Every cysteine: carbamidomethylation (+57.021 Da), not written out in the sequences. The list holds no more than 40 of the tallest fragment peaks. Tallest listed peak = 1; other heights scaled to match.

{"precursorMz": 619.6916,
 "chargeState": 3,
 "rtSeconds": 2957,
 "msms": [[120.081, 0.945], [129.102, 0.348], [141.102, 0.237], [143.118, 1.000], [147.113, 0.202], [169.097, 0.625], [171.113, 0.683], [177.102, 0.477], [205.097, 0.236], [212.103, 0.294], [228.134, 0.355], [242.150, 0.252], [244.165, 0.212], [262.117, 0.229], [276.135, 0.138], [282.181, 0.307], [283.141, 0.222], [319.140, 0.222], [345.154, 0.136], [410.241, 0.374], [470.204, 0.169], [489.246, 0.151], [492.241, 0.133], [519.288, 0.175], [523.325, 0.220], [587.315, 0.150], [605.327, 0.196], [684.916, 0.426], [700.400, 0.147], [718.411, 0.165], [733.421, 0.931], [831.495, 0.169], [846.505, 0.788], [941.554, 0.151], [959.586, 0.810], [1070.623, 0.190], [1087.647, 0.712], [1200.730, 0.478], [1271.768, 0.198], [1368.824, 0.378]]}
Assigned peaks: 147.113 = y1, 519.288 = y4, 733.421 = y6, 846.505 = y7, 959.586 = y8, 1087.647 = y9, 1200.730 = y10, 1271.768 = y11, 1368.824 = y12, 684.916 = y12^2+, 171.113 = b2, 228.134 = b3, 489.246 = b5, 129.102 = y1-H2O, 1070.623 = y9-NH3, 143.118 = a2, 141.102 = PA-CO internal, 169.097 = PA internal, 177.102 = GF-CO internal, 205.097 = GF internal, 212.103 = NP internal, 242.150 = LQ internal, 262.117 = FN internal, 276.135 = AGF internal, 282.181 = PAL internal, 283.141 = NPA internal, 319.140 = GFN internal, 410.241 = PALQ internal, 523.325 = PALQL internal, 120.081 = imm F
Best hit: VAGFNPALQLILTRTDK
Probability: 0.99
Also possible: -
Modifications: none | Chemical formula: C84H141N23O24 | Mass error: +0.5 ppm | Matched intensity: 89% | Bond coverage: 11 of 16 | Order not shown by the fragments: V1-A2, F4-N5, L12-T13, R14-D16

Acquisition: Experimental condition: run type: standard. Frag. method: HCD. The sample consists of synthetic peptides.